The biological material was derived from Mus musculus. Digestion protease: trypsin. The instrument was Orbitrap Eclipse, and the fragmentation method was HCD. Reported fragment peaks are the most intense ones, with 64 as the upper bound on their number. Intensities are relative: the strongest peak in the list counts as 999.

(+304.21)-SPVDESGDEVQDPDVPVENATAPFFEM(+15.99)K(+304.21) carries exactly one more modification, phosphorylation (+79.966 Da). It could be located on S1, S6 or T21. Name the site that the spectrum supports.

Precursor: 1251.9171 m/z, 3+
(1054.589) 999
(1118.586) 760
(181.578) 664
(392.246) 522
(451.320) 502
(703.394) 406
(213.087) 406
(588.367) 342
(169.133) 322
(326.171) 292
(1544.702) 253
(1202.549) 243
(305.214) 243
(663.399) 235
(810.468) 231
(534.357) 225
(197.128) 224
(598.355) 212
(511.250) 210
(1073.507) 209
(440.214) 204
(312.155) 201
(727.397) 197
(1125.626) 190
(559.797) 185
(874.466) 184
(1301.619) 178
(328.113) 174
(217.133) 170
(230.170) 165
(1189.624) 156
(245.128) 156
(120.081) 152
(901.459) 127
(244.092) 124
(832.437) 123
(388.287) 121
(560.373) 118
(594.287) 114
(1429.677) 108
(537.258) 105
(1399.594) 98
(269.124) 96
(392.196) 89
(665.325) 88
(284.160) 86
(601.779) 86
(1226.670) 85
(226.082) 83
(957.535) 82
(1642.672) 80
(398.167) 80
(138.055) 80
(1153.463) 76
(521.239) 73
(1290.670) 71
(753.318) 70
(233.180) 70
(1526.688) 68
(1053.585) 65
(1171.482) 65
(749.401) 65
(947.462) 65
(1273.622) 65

The modification sits at S6, so the peptide is (+304.21)-SPVDES(+79.97)GDEVQDPDVPVENATAPFFEM(+15.99)K(+304.21). b1 at 392.246, b3 at 588.367 and b4 at 703.394 can be explained by S6 but not by S1. The evidence from y8 at 1290.670, b10 at 1399.594 and b12 at 1642.672 fits S6 and not T21.

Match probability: 99%
Ions assigned:
- 120.081: immonium F
- 169.133: int PV-CO
- 197.128: int PV
- 213.087: int DP
- 217.133: int PF-CO
- 244.092: int QD
- 245.128: int PF
- 305.214: cleaved tag
- 312.155: int PVD
- 326.171: int PVE
- 328.113: int DPD
- 392.196: int PFF
- 392.246: b1
- 440.214: int VQDP
- 451.320: y1
- 511.250: int PVENA
- 521.239: int PFFE
- 534.357: y2-CH4SO
- 559.797: y6++
- 560.373: a3
- 588.367: b3
- 598.355: y2
- 663.399: y3-CH4SO
- 703.394: b4
- 727.397: y3
- 810.468: y4-CH4SO
- 832.437: b5
- 874.466: y4
- 901.459: b6-H3PO4
- 957.535: y5-CH4SO
- 1054.589: y6-CH4SO
- 1073.507: b8-H3PO4
- 1118.586: y6
- 1125.626: y7-CH4SO
- 1153.463: b8-H2O
- 1171.482: b8
- 1189.624: y7
- 1202.549: b9-H3PO4
- 1226.670: y8-CH4SO
- 1290.670: y8
- 1301.619: b10-H3PO4
- 1399.594: b10
- 1429.677: b11-H3PO4
- 1544.702: b12-H3PO4
- 1642.672: b12